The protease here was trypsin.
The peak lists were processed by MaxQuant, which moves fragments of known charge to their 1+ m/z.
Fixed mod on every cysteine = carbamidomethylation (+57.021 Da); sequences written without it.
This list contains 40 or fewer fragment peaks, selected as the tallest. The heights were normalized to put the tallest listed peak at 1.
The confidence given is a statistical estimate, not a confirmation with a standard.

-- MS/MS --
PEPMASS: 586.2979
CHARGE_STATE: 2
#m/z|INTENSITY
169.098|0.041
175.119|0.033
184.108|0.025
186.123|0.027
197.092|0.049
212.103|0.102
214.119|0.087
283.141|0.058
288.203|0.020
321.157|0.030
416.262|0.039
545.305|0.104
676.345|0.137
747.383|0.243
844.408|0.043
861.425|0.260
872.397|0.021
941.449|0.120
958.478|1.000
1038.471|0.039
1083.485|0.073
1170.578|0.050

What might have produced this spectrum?
VNPNAMEQIR
Probability correct: 0.99
Other candidates: -

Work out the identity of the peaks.
958.478 is y8, 861.425 is y7, 747.383 is y6, 676.345 is y5, 941.449 is y8-NH3, 545.305 is y4, 212.103 is int(NP), 214.119 is b2, 283.141 is int(PNA), 197.092 is b2-NH3, 416.262 is y3, 175.119 is y1, 186.123 is a2, 184.108 is int(NP-CO), 288.203 is y2